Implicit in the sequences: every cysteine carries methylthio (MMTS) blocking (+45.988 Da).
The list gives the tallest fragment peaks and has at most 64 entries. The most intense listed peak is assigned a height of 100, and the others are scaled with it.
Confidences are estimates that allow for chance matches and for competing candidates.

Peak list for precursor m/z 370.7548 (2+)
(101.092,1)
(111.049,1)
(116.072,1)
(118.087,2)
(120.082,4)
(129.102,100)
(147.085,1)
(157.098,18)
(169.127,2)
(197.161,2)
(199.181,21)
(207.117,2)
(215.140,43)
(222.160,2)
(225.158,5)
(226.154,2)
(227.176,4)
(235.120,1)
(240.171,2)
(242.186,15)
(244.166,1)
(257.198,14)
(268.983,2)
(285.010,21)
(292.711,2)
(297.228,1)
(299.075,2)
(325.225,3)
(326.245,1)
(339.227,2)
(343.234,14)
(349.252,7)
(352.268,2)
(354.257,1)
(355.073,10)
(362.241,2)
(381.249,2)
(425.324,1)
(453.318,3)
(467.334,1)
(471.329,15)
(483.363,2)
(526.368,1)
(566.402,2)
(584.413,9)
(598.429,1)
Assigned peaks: y3 = 343.234; y4 = 471.329; y5 = 584.413; y5++ = 292.711; b2 = 157.098; y3-H2O = 325.225; y4-H2O = 453.318; b4-NH3 = 381.249; a2 = 129.102; a3 = 242.186; parent-NH3++ = 362.241; int(KP) = 226.154
First choice: VGLKPVK [favoured, 80%] / something unlisted [outside chance, 20%]

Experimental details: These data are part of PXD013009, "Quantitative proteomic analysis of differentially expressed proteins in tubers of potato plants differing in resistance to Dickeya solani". Taxon: Solanum tuberosum. Experimental condition: material: tuber tissue. The protease used was trypsin. The instrument used was Q Exactive.